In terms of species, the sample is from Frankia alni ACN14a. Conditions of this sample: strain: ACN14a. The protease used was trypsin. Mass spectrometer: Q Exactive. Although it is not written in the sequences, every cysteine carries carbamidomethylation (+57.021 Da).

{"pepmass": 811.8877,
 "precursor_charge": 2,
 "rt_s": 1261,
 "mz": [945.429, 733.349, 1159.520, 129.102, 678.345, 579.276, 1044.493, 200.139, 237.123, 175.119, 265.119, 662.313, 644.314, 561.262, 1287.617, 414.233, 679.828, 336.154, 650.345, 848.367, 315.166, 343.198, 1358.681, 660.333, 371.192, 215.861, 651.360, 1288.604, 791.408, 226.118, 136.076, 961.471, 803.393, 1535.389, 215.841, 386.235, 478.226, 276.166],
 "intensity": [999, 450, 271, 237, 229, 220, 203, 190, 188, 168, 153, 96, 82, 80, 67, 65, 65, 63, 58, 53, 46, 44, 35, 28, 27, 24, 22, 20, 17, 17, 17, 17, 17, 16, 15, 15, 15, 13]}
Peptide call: TYAKDVPDAPSTSDR
How sure: 99%
Modifications: none; Chemical formula: C68H107N19O27; Matched intensity: 89%; Cleavages seen: 10 of 14; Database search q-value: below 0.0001; Protein match: Uncharacterized protein (FRAAL5839, Q0RDJ8); Residues the ladder does not order: T1-Y2, P10-S11, T12-D14
Fragment assignments:
- 175.119: y1
- 478.226: y4
- 662.313: y6
- 733.349: y7
- 848.367: y8
- 945.429: y9
- 1044.493: y10
- 1159.520: y11
- 1287.617: y12
- 644.314: y12++
- 1358.681: y13
- 679.828: y13++
- 265.119: b2
- 336.154: b3
- 579.276: b5
- 678.345: b6
- 961.471: b9
- 561.262: b5-H2O
- 660.333: b6-H2O
- 237.123: a2
- 200.139: internal AK
- 315.166: internal AKD
- 343.198: internal KDV
- 414.233: internal AKDV
- 136.076: imm Y